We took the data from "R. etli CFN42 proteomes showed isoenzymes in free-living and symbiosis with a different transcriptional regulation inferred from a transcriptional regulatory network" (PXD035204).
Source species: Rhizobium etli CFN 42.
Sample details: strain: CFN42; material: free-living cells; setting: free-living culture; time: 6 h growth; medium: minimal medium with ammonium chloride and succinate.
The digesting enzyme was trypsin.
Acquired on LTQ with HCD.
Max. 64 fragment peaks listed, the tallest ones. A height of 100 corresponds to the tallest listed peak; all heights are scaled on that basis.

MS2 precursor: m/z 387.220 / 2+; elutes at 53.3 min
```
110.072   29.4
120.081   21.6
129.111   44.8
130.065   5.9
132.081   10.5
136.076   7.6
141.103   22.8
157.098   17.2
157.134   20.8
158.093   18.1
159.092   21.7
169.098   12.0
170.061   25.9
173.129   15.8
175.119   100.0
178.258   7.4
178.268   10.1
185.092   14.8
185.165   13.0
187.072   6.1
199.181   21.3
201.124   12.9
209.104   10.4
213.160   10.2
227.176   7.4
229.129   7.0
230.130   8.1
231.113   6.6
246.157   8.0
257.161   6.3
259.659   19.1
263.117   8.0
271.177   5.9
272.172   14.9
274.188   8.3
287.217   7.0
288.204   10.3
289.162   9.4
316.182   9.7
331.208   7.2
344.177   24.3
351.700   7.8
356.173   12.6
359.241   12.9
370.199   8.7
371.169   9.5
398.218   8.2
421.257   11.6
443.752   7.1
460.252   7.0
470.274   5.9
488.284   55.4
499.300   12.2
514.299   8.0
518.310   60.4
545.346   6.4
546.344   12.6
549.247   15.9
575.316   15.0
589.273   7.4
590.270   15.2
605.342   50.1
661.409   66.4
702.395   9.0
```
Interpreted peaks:
| m/z | ion |
|---|---|
| 175.12 | y1 |
| 274.19 | y2 |
| 421.26 | y3 |
| 518.31 | y4 |
| 259.66 | y4^2 |
| 605.34 | y5 |
| 702.40 | y6 |
| 351.70 | y6^2 |
| 169.10 | b2 |
| 158.09 | y1-NH3 |
| 257.16 | y2-NH3 |
| 141.10 | a2 |
| 120.08 | Imm-F |
Call: APSPFVR (99%)
PTMs: none
Formula: C36H56N10O9
Calculated mass: 772.4232 Da
Share of listed intensity explained: 32%
Bonds covered: 6 of 6
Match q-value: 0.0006
From protein: Hypothetical conserved protein (RHE_CH02327, Q2K7S9)
Position in protein: 38-44
Protein's organism: Rhizobium etli
Measured neutral mass: 772.425 Da